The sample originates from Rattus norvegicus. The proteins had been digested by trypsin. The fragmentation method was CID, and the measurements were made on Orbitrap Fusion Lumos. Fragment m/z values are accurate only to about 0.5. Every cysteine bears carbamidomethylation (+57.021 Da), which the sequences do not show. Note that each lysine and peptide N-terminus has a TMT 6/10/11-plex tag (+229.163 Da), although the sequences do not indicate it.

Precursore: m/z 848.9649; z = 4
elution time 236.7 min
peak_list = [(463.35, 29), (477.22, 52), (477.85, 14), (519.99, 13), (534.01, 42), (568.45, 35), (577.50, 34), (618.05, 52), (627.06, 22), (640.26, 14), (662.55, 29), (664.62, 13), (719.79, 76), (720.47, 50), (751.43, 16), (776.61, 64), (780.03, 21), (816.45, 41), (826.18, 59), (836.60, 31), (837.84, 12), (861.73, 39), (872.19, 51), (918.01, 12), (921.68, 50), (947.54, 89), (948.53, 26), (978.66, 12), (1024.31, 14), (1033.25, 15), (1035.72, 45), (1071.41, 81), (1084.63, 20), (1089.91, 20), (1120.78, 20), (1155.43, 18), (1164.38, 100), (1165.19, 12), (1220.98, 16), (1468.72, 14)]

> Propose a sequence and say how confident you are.
AFLTGPHISVADLVAITELMHPVSAGCK
Reliability: 0.99

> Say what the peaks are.
y20++ (1164.38) | y7 (947.54) | y18++ (1071.41) | b12++ or b5 (719.79) | b13++ or y20+++ (776.61) | b14++ (826.18) | b7++ (477.22) | y14++ (872.19) | y15++ (921.68) | y17++ (1035.72) | b8++ (534.01) | b6 or b21+++ (816.45) | b15++ (861.73) | b9++ (577.50) | y13++ (836.60) | b4 or b11++ (662.55) | y7 isotope (948.53) | b10++ (627.06) | y12++ (780.03) | y19++ (1120.78) | b19++ (1089.91) | y8 (1084.63) | b20++ or y20-H2O++ (1155.43) | y5 (751.43) | y21++ (1220.98) | b18++ (1033.25) | b18-H2O++ (1024.31) | y4 (664.62) | b16++ (918.01)

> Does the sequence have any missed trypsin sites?
Zero missed sites.